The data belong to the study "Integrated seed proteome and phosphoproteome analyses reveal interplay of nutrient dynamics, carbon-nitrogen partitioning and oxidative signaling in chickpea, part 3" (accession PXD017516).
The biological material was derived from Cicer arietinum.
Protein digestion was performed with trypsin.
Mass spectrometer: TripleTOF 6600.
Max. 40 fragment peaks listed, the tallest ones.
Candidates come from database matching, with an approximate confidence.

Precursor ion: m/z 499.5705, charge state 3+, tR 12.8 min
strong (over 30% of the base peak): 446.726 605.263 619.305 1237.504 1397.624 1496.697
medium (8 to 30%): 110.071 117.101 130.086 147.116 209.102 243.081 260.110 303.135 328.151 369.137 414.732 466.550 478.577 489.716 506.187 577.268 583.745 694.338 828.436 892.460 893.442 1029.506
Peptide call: VC[Carbamidomethyl]HAHPTM[Oxidation]SEAIK
Est. probability: 99%
Modifications: carbamidomethylation on C2 and oxidation on M8
Matched intensity: 75%
Bond coverage: 7 of 12
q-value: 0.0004
Protein: Dihydrolipoyl dehydrogenase, mitochondrial (LOC101489871, A0A1S2YPZ7)
Protein positions: 478-490
Neutral mass: 1495.690 Da
Residues whose order the peaks leave open: H3-A4, P6-T7, M8-E10, I12-K13
Fragment annotation: 110.071 immonium H; 130.086 y1-NH3+; 209.102 internal-HA; 260.110 b2+; 303.135 b5++; 369.137 internal-C[Carbamidomethyl]HA; 446.726 y8++; 466.550 y12+++; 577.268 a5+; 583.745 b10++; 605.263 b5+; 619.305 y11++; 694.338 y6+; 892.460 y8+; 1029.506 y9+; 1237.504 b11+; 1397.624 y12+; 1496.697 precursor+